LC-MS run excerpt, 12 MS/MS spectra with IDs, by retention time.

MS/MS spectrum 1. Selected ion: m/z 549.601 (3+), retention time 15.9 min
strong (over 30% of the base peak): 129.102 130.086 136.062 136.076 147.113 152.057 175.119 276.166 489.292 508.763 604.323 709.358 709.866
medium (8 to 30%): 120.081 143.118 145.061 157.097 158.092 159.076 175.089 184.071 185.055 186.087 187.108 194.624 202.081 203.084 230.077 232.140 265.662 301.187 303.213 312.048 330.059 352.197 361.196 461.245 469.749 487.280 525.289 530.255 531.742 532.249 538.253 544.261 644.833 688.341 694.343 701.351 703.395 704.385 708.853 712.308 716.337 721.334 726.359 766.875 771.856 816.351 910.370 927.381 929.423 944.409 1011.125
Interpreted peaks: y1-H2O (129.10), y1-NH3 (130.09), y1 (147.11), a2 (202.08), b2 (230.08), y2 (303.21), y5(2+) (352.20), y3 (489.29), y4 (604.32), y10(2+) (644.83), y5 (703.40), y11(2+) (709.36), y12(2+) (766.88), b7 (816.35), b8-NH3 (927.38), b8 (944.41)
Shortlist: {"NDEVRDSQVDWRK": "99%"}
Monoisotopic mass: 1645.7808 Da

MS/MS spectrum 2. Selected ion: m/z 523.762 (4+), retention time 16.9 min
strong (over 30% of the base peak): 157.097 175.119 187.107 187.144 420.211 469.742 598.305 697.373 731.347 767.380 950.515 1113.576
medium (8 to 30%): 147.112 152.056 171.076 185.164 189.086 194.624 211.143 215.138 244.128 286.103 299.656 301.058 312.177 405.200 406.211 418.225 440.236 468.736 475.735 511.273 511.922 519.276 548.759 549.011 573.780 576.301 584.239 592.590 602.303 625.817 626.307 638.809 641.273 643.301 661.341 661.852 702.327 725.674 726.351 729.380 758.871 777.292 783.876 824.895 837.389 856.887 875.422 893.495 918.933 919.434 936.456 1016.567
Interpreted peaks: b2 (157.10), ST-H2O internal (171.08), y1 (175.12), VS internal (187.11), ST internal (189.09), GVS internal (244.13), y5(2+) (299.66), y2 (312.18), y3 (440.24), y4 (511.27), y14(3+) (511.92), y5 (598.31), y11(2+) (625.82), y12(2+) (661.34), y6 (697.37), y14-NH3(2+) (758.87), y14(2+) (767.38), y15(2+) (824.90), y16(2+) (875.42), y8 (893.50), y17(2+) (918.93), y17(2+) isotope (919.43), y9 (950.52), y10 (1113.58)
Shortlist: {"VGVSTDPDAHYGPVVSAQHR": "99%"}
Monoisotopic mass: 2091.0134 Da

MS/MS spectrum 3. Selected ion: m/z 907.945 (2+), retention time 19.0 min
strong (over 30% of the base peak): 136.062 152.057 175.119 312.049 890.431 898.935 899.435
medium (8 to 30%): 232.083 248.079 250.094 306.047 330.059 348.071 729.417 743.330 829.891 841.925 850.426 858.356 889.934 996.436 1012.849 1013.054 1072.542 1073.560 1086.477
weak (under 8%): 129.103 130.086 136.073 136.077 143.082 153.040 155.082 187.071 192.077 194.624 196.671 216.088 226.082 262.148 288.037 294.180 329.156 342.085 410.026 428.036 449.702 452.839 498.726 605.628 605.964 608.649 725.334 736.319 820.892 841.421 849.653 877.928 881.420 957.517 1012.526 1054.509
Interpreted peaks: y1 (175.12), b3 (329.16), b7-H2O (725.33), y6 (729.42), b7 (743.33), b15(2+) (820.89), y15-H2O(2+) (841.42), y15-NH3(2+) (841.93), y15(2+) (850.43), b8 (858.36), prec-H2O(2+) (898.94), prec-NH3(2+) (899.44), y8 (957.52), y9 (1072.54), b10 (1086.48)
Shortlist: {"DGRGEIDDIDNLGNRR": "90%"}
Monoisotopic mass: 1813.8667 Da

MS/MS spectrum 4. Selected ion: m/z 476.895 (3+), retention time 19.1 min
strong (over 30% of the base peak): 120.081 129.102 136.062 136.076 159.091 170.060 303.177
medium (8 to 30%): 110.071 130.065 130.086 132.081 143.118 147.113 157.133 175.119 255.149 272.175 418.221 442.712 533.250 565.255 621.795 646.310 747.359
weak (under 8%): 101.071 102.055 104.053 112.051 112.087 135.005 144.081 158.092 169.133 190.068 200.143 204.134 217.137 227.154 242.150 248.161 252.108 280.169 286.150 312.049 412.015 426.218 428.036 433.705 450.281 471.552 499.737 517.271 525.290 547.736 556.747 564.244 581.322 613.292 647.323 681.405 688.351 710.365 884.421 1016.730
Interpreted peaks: Imm-Q (101.07), Imm-E (102.06), Imm-M (104.05), Imm-H (110.07), Imm-R-NH3 (112.09), y1-NH3 (158.09), Imm-W (159.09), y1 (175.12), a2 (272.18), y2-NH3 (286.15), y2 (303.18), y7-H2O(2+) (433.71), y7(2+) (442.71), y8(2+) (499.74), y4 (517.27), y9-NH3(2+) (556.75), y9(2+) (565.26), y10-NH3(2+) (613.29), y10(2+) (621.80), y5 (646.31), y6 (747.36), y7 (884.42)
Shortlist: {"WLMNHTEVDQR": "99%"}
Monoisotopic mass: 1427.6616 Da

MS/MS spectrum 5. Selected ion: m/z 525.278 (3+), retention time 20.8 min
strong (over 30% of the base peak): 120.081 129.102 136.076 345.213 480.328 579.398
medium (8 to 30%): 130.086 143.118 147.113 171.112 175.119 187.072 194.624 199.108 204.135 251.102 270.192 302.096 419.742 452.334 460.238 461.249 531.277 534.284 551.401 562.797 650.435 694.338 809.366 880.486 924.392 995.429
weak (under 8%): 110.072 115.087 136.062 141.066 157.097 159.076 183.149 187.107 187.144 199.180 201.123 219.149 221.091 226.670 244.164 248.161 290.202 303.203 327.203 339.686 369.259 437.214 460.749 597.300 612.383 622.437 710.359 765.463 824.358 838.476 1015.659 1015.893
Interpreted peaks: y1-H2O (129.10), y1-NH3 (130.09), Imm-Y (136.08), VA-CO internal (143.12), y1 (147.11), AD-CO internal (159.08), VA internal (171.11), b3-H2O(2+) (175.12), AD internal (187.07), PT internal (199.11), y2 (248.16), b2 (270.19), b5(2+) (290.20), ADD internal (302.10), y3-H2O (327.20), y3 (345.21), a4 (452.33), y4 (460.24), b4 (480.33), y5 (531.28), a5 (551.40), b5 (579.40), a6 (622.44), b6 (650.44), y6 (694.34), b7 (765.46), y7 (809.37), b8 (880.49), y8 (924.39), y9 (995.43)
Shortlist: {"RIPIVADDYADPTK": "99%"}
Monoisotopic mass: 1572.8148 Da

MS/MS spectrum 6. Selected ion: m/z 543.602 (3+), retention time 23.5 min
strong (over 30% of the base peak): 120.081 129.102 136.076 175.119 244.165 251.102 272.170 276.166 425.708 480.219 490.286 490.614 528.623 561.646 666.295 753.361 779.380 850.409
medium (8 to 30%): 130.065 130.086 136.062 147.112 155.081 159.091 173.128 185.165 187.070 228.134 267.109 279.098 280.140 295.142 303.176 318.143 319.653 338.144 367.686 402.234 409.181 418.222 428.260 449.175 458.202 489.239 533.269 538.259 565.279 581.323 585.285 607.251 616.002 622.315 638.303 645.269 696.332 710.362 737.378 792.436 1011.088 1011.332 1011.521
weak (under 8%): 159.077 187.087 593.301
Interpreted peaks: y1-H2O (129.10), y1-NH3 (130.09), Imm-Y (136.08), y1 (147.11), PG internal (155.08), SA internal (159.08), Imm-W (159.09), y2 (244.17), HE internal (267.11), b3 (280.14), PGY internal (318.14), AHE internal (338.14), y4 (402.23), b4 (409.18), y8(2+) (425.71), b5 (480.22), y5 (533.27), PGYMSA internal (607.25), a6 (638.30), b6 (666.30), y6 (696.33), y7 (753.36), b7 (779.38), y8 (850.41)
Shortlist: {"AAHEAWLPGYMSAPK": "99%"}
Monoisotopic mass: 1627.7817 Da

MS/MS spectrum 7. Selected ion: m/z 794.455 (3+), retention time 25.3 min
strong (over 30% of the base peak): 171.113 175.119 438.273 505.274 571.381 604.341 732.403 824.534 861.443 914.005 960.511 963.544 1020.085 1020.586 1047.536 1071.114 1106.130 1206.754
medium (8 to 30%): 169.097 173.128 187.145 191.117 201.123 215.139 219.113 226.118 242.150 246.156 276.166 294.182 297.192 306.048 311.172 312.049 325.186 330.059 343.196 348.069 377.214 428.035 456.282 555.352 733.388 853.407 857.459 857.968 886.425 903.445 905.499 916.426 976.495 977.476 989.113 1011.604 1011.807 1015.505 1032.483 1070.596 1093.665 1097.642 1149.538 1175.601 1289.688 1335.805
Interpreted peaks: b2 (171.11), y1 (175.12), TL-CO internal (187.15), TL internal (215.14), b3 (242.15), y2 (276.17), b4-H2O (325.19), b4 (343.20), y3 (377.21), b5-H2O (438.27), b5 (456.28), y4 (505.27), b6 (555.35), y5 (604.34), y6 (732.40), b8 (824.53), y15(2+) (857.46), y15(2+) isotope (857.97), y7 (861.44), y16-NH3(2+) (905.50), y16(2+) (914.01), y8 (960.51), y17(2+) (963.54), y18(2+) (1020.09), y18(2+) isotope (1020.59), y9 (1047.54), y19(2+) (1070.60), b11 (1093.67), y20(2+) (1106.13), y10 (1175.60), b12 (1206.75)
Shortlist: {"AVATLVLRPTALQSVEQVQTTR": "99%"}
Monoisotopic mass: 2380.3438 Da

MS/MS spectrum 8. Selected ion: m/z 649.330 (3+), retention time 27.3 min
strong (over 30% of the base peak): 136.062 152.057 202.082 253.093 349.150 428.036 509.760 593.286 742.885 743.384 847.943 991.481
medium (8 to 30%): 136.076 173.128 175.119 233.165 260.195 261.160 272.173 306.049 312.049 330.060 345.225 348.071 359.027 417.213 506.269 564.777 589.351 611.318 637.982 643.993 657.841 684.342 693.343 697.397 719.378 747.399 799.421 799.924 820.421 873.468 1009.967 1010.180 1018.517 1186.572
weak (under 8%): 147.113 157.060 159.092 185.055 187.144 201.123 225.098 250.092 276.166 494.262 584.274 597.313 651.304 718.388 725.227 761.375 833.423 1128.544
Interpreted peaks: y1 (175.12), b2-NH3 (185.06), b2 (202.08), y2 (272.17), b3 (349.15), y7(2+) (417.21), y10(2+) (564.78), y11-H2O(2+) (584.27), y5 (589.35), y11(2+) (593.29), y13-H2O(2+) (684.34), y13(2+) (693.34), y6 (718.39), y14(2+) (742.89), y14(2+) isotope (743.38), y15(2+) (799.42), y15(2+) isotope (799.92), y7 (833.42), y9 (991.48), y10 (1128.54)
Shortlist: {"SNFIVSIGHGTDEGLFPR": "99%"}
Monoisotopic mass: 1944.9694 Da

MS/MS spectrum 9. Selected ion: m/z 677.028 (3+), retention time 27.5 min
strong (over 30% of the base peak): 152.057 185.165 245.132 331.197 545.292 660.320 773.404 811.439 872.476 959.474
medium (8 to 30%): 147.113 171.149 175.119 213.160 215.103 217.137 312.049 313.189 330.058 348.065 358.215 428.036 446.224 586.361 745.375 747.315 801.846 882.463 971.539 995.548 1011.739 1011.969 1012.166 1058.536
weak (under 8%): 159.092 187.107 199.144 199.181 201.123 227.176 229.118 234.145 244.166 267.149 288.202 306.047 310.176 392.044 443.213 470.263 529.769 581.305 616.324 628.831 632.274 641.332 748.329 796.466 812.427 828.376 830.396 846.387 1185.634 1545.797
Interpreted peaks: y1 (147.11), VV-CO internal (171.15), a2 (185.17), VS internal (187.11), VV internal (199.14), EV-CO internal (201.12), b2 (213.16), y4-NH3(2+) (215.10), EV internal (229.12), y2 (234.15), y3-H2O (313.19), y3 (331.20), EVDV internal (443.21), y4 (446.22), b5-H2O (470.26), y5 (545.29), b6 (616.32), y6 (660.32), b7 (745.38), y7 (773.40), y8 (872.48), b9 (959.47), y9 (971.54), b10 (1058.54), y11 (1185.63)
Shortlist: {"IVSTSQEVDVVVLDVDPSK": "99%"}
Monoisotopic mass: 2028.0627 Da

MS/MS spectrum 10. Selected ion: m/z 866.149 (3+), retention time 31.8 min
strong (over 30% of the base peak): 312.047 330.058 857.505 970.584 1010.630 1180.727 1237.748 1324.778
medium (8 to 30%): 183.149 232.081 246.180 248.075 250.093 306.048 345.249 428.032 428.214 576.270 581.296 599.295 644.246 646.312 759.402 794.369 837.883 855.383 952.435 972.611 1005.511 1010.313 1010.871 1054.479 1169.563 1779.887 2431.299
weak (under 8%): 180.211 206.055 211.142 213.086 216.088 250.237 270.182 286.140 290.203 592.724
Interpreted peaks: PI-CO internal (183.15), PI internal (211.14), y2 (246.18), LGV internal (270.18), b3 (286.14), y3 (345.25), b5 (428.21), b7 (646.31), b8 (759.40), y9 (857.51), y10 (970.58), y12 (1180.73), y13 (1237.75), y14 (1324.78)
Shortlist: {"VADAAFALQTGQVSGPIIGDLGVAVVK": "90%"}
Monoisotopic mass: 2595.4272 Da

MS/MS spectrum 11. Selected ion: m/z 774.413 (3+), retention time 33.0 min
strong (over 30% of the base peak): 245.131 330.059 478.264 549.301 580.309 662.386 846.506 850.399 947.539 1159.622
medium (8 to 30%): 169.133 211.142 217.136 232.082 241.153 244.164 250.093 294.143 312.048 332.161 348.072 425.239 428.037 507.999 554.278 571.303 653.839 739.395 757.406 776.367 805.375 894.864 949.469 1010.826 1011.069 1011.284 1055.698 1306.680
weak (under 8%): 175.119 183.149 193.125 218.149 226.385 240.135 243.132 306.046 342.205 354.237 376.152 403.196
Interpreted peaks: y2 (218.15), APY internal (332.16), APYA internal (403.20), b4-NH3 (425.24), y4 (478.26), y5 (549.30), b5-NH3 (554.28), b5 (571.30), y6 (662.39), b7-H2O (739.40), b7 (757.41), y8 (846.51), y9 (947.54)
Shortlist: {"QTVIEVSPGGGYWTAILAPYAK": "90%"}
Monoisotopic mass: 2320.2103 Da

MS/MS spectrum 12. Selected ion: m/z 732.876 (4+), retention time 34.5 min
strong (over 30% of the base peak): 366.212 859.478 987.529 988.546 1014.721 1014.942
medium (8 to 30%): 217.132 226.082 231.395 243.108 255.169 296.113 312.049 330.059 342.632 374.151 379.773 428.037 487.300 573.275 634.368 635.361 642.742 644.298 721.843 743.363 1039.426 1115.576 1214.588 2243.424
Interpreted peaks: NQ internal (243.11), y7(2+) (366.21), NQM internal (374.15), y5 (487.30), b6 (573.28), y6 (634.37), b7 (644.30), b8 (743.36), y9 (859.48), y10 (987.53), y11 (1115.58), b13 (1214.59)
Shortlist: {"VGGMEVAVNGATQLINQMQQGAPFAAVAR": "90%"}
Monoisotopic mass: 2927.4746 Da

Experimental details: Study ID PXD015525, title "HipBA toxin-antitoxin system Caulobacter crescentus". Taxonomy: Caulobacter vibrioides NA1000. Sample conditions: strain: NA1000; material: cells; genotype: wild type; time: exponential phase; medium: PYE; extract: SCX fraction, IMAC phosphopeptide enrichment. The protease here was trypsin. Fragmentation was carried out by HCD, with Q Exactive as the instrument.